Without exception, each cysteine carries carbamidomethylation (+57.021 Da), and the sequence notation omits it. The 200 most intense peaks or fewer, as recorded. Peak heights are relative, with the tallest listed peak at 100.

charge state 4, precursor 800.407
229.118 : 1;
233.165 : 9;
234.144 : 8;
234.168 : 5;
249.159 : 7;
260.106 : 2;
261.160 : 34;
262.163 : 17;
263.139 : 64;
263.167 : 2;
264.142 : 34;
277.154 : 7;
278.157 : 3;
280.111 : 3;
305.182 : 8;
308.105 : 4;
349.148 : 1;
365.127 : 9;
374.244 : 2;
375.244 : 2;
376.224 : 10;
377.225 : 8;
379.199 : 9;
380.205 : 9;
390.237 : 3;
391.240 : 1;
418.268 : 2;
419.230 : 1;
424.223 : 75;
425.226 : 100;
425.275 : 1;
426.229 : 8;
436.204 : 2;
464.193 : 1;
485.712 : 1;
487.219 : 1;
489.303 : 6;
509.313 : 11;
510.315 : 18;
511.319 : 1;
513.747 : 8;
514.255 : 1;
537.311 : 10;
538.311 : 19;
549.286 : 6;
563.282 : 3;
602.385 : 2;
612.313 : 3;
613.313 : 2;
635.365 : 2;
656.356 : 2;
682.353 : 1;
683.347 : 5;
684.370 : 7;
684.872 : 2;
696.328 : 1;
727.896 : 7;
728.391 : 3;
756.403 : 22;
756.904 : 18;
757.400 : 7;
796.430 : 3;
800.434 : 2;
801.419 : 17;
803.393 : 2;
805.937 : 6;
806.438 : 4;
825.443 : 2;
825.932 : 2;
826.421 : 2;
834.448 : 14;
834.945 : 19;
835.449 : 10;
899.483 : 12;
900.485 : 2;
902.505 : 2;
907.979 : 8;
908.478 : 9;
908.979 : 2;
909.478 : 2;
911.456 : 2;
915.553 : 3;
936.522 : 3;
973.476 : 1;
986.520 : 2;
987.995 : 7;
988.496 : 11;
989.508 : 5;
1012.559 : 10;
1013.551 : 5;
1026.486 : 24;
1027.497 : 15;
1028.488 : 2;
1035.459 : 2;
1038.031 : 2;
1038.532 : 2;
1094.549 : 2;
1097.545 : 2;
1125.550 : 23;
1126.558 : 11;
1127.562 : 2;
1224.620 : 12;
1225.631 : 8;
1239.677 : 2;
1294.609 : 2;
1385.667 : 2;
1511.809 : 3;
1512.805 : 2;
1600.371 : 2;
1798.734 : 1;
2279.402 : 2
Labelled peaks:
| m/z | ion |
|---|---|
| 1026.486 | b9 |
| 1125.550 | b10 |
| 756.403 | y15²⁺ |
| 834.945 | y17²⁺ M+1 |
| 756.904 | y15²⁺ M+1 |
| 1027.497 | b9 M+1 |
| 834.448 | y17²⁺ |
| 1224.620 | b11 |
| 899.483 | y8 |
| 988.496 | y19²⁺ M+1 |
| 1126.558 | b10 M+1 |
| 1012.559 | y9 |
| 835.449 | y17²⁺ M+2 |
| 908.478 | y18²⁺ M+1 |
| 365.127 | int(CFG) |
| 305.182 | y3 |
| 234.144 | y2 |
| 513.747 | b9²⁺ |
| 1225.631 | b11 M+1 |
| 907.979 | y18²⁺ |
| 684.370 | y13²⁺ |
| 727.896 | y14²⁺ |
| 757.400 | y15²⁺ M+2 |
| 987.995 | y19²⁺ |
| 805.937 | y16²⁺ |
| 489.303 | y5 |
| 683.347 | b6 |
| 806.438 | y16²⁺ M+1 |
| 728.391 | y14²⁺ M+1 |
| 563.282 | b10²⁺ |
| 796.430 | b7 |
| 612.313 | b5 |
| 1511.809 | y15 |
| 1127.562 | b10 M+2 |
| 1239.677 | y11 |
| 418.268 | y4 |
| 1512.805 | y15 M+1 |
| 684.872 | y13²⁺ M+1 |
| 908.979 | y18²⁺ M+2 |
| 900.485 | y8 M+1 |
| 613.313 | b5 M+1 |
| 825.932 | y17-NH3²⁺ |
| 909.478 | y18²⁺ M+3 |
| 911.456 | b8 |
| 602.385 | y6 |
| 825.443 | y17-H2O²⁺ |
| 464.193 | int(VCFG) |
Call: VLDHFALDDVVCFGVGSGANILCHLALASK (almost certain, 99%)
Formula: C142H224N38O42S2
Bonds covered: 21 of 29
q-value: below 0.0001
From protein: Protein NDRG3 (NEMVEDRAFT_v1g247562, A7SUY2)
Location: 108-137
Order not fixed by the main ion series: V1-F5, G18-A19, N20-I21, C23-H24, S29-K30

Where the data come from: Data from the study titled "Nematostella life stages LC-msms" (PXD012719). The sample analysed here came from Nematostella vectensis. Peptides were produced with trypsin as the protease. Acquisition: HCD on Q Exactive.